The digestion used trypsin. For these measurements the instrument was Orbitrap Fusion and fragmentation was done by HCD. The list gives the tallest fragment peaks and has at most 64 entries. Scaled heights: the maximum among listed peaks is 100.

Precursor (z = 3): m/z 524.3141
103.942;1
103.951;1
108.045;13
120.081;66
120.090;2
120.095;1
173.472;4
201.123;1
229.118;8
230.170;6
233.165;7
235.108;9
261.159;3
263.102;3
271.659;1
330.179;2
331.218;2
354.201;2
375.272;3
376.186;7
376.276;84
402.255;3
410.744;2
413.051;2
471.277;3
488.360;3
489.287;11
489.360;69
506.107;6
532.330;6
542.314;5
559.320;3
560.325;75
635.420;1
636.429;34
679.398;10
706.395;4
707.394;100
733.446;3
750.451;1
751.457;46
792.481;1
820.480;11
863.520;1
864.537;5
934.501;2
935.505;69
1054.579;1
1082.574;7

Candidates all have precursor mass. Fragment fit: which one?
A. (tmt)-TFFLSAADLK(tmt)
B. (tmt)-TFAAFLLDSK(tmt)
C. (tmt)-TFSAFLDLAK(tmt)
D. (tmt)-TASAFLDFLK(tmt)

D fits best.

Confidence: 0.99
Fragment matches: b5 = 707.394, y1 = 376.276, b4 = 560.325, b7 = 935.505, y2 = 489.360, imm F = 120.081, y4 = 751.457, y3 = 636.429, b3 = 489.287, b6 = 820.480, a5 = 679.398, DF-CO internal = 235.108, LD internal = 229.118, FL-CO internal = 233.165, FLD internal = 376.186, b8 = 1082.574, cleaved tag = 230.170, a4 = 532.330, y5 = 864.537, b4-H2O = 542.314, y4-H2O = 733.446, DF internal = 263.102, FL internal = 261.159, b2 = 402.255, b3-H2O = 471.277, b1 = 331.218, a6 = 792.481, LD-CO internal = 201.123, a8 = 1054.579